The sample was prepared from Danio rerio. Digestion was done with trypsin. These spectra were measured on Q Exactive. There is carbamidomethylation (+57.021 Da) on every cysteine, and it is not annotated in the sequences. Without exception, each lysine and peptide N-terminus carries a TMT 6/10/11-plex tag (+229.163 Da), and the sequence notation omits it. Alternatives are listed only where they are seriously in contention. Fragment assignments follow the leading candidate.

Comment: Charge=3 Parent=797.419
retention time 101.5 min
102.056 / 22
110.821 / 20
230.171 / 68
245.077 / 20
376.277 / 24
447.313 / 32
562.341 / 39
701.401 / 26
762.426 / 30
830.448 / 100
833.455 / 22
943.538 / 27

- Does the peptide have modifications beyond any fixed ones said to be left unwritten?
  No modification to report.

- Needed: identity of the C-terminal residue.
  K (lysine).

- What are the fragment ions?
  102.056 → immonium E
230.171 → intact tag
245.077 → int. ED
376.277 → y1
447.313 → y2
562.341 → y3
701.401 → b4
762.426 → y5
830.448 → b5
833.455 → y6
943.538 → b6

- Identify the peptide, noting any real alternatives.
  * TQLEELEDELQAAEDAK (confidence 90%)

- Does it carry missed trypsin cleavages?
  Zero missed sites.

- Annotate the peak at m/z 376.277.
  m/z 376.277, ion y1, the last residue (K), charge 1+.

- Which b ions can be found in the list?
  b4, b5 and b6.